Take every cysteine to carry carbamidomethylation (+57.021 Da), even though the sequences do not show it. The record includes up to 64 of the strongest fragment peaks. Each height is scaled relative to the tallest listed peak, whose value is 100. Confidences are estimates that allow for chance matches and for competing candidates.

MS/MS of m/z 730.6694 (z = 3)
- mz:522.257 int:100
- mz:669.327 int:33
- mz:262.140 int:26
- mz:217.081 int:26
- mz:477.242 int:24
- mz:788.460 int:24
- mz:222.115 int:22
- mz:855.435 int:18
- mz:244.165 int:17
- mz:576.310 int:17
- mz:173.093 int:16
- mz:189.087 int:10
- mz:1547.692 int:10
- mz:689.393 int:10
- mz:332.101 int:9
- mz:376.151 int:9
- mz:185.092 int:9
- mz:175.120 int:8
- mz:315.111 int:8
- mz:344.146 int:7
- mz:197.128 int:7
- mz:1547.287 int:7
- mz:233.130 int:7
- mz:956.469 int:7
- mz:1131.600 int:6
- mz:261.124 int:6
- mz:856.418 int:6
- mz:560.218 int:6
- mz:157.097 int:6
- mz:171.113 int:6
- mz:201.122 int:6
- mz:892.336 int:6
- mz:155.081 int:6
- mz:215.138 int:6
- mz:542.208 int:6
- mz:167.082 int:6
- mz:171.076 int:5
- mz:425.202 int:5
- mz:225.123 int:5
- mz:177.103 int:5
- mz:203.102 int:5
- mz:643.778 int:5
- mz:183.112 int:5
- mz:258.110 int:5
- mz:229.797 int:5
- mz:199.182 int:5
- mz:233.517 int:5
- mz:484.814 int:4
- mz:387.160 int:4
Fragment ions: 262.140 [y2] | 425.202 [y3] | 522.257 [y4] | 669.327 [y5] | 855.435 [y7] | 956.469 [y8] | 173.093 [b2] | 892.336 [b9] | 155.081 [b2-18] | 315.111 [b3-18] | 258.110 [internal-GAE] | 332.101 [internal-CGN] | 376.151 [internal-PYD]
Proposed peptide: ATCGNMGAEIGATTSVFPYDK (prob. 90%)
Calculated mass: 2188.9769 Da; Precursor mass error: +4.3 ppm; Share of listed intensity explained: 44%; Bonds covered: 8 of 20; From protein: Aconitate hydratase, mitochondrial (SMACR_03518, A0A8S9A201); Order taken from the database: A1-T2, C3-E9, I10-T13, S15-V16, D20-K21

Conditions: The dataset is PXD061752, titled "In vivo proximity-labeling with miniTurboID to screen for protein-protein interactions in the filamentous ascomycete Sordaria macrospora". Taxonomy: Sordaria macrospora. Recorded for this sample: material: mycelium, biotin affinity-enriched proteins; medium: Biomalt maize medium. Digestion was done with trypsin. Note that the instrument was Q Exactive HF. Fragment m/z values are singly charged equivalents where a charge could be assigned, and as recorded otherwise.